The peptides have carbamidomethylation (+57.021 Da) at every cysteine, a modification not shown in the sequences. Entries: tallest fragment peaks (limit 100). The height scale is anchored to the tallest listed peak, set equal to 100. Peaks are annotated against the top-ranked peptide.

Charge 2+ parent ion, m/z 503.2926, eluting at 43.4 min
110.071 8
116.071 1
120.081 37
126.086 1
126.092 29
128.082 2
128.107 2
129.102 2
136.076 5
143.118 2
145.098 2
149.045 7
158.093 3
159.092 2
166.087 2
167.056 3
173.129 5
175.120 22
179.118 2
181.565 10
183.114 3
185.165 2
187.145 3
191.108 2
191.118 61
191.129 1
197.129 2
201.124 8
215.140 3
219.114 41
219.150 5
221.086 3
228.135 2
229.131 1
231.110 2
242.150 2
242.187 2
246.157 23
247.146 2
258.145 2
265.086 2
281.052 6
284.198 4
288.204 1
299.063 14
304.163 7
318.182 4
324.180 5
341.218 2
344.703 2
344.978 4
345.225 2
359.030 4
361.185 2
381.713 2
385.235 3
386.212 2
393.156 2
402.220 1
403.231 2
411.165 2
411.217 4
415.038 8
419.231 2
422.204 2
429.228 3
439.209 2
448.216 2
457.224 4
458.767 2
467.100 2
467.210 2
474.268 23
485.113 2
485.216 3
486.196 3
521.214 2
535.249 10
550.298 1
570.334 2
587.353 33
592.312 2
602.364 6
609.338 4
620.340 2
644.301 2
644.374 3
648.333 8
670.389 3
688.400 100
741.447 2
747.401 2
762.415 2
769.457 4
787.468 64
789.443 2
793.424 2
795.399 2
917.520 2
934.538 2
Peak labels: 175.120 = y1 +R; 304.163 = y2 +E; 474.268 = y3 +K(+42.01); 587.353 = y4 +L; 688.400 = y5 +T; 344.703 = y5++; 787.468 = y6 +V; 934.538 = y7 +F; 219.114 = b2 +AF; 318.182 = b3 +V; 419.231 = b4 +T; 158.093 = y1-NH3; 670.389 = y5-H2O; 769.457 = y6-H2O; 385.235 = y6-H2O++; 917.520 = y7-NH3; 458.767 = y7-H2O++; 191.118 = a2; 173.129 = int. VT-CO; 183.114 = int. VT-H2O; 187.145 = int. TL-CO; 197.129 = int. TL-H2O; 201.124 = int. VT; 215.140 = int. TL; 219.150 = int. FV-CO; 247.146 = int. FV; 284.198 = int. LK(+42.01); 120.081 = imm. F; 126.092 = imm. K(ac)-NH3; 143.118 = imm. K(ac)
Likeliest peptide: AFVTLK(+42.01)ER (99%)
Elemental formula: C46H76N12O13 | Calculated mass: 1004.5655 Da | Precursor mass error: +5.1 ppm | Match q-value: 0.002 | Neutral mass: 1004.571 Da | Peptide ends: one end was not made by the enzyme

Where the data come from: Source species: Saccharomyces cerevisiae. Recorded for this sample: material: cells; medium: medium lacking leucine and uracil. Digested with trypsin. Spectra from Orbitrap Eclipse, fragmentation method HCD.